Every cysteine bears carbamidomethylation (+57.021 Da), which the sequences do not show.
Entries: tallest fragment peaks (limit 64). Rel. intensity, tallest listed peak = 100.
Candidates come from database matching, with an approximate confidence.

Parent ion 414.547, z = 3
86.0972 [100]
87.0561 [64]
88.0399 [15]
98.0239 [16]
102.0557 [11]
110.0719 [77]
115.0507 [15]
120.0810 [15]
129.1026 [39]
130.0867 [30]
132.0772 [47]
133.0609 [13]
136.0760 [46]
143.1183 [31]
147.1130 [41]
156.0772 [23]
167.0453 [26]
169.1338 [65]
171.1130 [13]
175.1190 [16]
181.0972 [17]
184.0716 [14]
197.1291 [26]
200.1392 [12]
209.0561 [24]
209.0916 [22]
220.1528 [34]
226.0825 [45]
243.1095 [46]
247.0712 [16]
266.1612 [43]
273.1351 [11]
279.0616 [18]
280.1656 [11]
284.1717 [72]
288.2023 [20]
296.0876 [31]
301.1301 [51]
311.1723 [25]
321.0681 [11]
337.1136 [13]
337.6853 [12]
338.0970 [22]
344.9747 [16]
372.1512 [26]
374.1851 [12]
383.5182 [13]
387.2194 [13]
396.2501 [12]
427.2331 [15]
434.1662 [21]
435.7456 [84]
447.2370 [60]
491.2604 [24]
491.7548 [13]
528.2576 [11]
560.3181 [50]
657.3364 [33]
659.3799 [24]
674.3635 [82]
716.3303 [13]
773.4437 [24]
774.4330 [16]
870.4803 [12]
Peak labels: y1 147.1130, y2 284.1717, y3 447.2370, y4 560.3181, y5 674.3635, y5++ 337.6853, y6++ 387.2194, y7 870.4803, y7++ 435.7456, b2 243.1095, b3 372.1512, y1-H2O 129.1026, y1-NH3 130.0867, y2-H2O 266.1612, y5-NH3 657.3364, y7-NH3++ 427.2331, y8-H2O++ 491.2604, y8-NH3++ 491.7548, b2-NH3 226.0825, a1 87.0561, int. PV-CO 169.1338, int. PV 197.1291, int. YH-CO 273.1351, int. YH 301.1301, int. PVN 311.1723, int. NLYH 528.2576, L/I immonium 86.0972, E immonium 102.0557, H immonium 110.0719, Y immonium 136.0760
Assignment: NQEPVNLYHK - firm
Modified residues: none
Chemical formula: C55H84N16O17
Intensity explained: 66%
Bond coverage: 8 of 9
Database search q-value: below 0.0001
Neutral mass: 1240.619 Da
Order taken from the database: N1-Q2

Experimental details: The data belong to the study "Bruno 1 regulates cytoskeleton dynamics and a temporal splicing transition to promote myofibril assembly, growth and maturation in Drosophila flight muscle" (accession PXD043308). Sample source (organism): Drosophila melanogaster. Conditions of this sample: material: flight muscle. Digestion: trypsin. Fragment spectra were generated by HCD and measured on Q Exactive HF.